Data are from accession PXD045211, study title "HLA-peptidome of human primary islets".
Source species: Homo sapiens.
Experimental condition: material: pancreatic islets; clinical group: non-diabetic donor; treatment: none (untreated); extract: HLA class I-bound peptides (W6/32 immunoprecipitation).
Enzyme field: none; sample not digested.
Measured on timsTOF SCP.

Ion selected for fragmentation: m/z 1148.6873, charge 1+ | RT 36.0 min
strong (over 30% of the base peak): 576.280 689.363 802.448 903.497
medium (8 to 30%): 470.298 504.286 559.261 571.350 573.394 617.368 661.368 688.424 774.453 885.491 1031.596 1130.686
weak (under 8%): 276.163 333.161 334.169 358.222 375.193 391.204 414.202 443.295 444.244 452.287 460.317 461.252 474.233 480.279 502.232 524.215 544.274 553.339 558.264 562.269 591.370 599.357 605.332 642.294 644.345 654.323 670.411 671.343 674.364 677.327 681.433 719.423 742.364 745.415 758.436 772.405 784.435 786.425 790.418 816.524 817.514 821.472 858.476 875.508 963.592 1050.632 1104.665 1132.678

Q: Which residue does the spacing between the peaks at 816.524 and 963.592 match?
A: That is a gap of 147.068, so it matches phenylalanine (F) (residue mass 147.068).

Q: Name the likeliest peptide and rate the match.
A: GQFKDIITKV, 99%

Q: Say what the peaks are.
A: b3+ (333.16), internal FKD (391.20), y4+ (460.32), b4+ (461.25), internal KDII (470.30), internal FKDI (504.29), b5-H2O+ (558.26), b5-NH3+ (559.26), y5+ (573.39), b5+ (576.28), a6+ (661.37), y6-H2O+ (670.41), y6+ (688.42), b6+ (689.36), a7+ (774.45), b7-H2O+ (784.44), b7+ (802.45), y7+ (816.52), y7+ isotope (817.51), a8+ (875.51), b8-H2O+ (885.49), b8+ (903.50), y8+ (963.59), b9+ (1031.60)

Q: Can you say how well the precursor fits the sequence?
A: Error +17.3 ppm vs. calculated m/z 1148.6674.

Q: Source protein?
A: Clathrin heavy chain 2 (CLTCL1, P53675), residues 1389 to 1398 (shared; other genes: 1).

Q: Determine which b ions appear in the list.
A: b3, b4, b5, b6, b7, b8 and b9.

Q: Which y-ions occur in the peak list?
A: y4, y5, y6, y7 and y8.